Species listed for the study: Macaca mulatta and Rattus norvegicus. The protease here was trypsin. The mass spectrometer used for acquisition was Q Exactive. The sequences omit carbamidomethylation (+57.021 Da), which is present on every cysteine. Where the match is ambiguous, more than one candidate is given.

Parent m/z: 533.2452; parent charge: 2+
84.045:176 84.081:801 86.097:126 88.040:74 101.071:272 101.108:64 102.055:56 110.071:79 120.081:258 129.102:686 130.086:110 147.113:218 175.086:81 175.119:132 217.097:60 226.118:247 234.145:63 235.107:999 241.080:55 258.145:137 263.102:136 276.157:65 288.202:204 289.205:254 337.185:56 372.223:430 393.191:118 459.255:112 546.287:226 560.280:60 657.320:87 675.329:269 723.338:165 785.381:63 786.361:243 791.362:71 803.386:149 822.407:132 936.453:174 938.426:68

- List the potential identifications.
  DFQESSPQK [99%]

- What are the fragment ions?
  84.045 [immonium E-H2O] | 84.081 [immonium K-NH3] | 88.040 [a1] | 101.071 [immonium Q] | 101.108 [immonium K] | 102.055 [immonium E] | 120.081 [immonium F] | 129.102 [y1-H2O] | 130.086 [y1-NH3] | 147.113 [y1] | 226.118 [int. PQ] | 235.107 [a2] | 258.145 [y2-NH3] | 263.102 [b2] | 372.223 [y3] | 393.191 [y7-H2O++] | 459.255 [y4] | 546.287 [y5] | 657.320 [y6-H2O] | 675.329 [y6] | 785.381 [y7-H2O] | 786.361 [y7-NH3] | 803.386 [y7]

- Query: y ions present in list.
  y1, y3, y4, y5, y6 and y7.

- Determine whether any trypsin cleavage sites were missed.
  It has none.

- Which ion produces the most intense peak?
  The ion a2 accounts for m/z 235.107: the first 2 residues (DF), charge 1+, minus CO.

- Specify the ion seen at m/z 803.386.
  The peak at m/z 803.386 is y7: the last 7 residues (QESSPQK), charge 1+.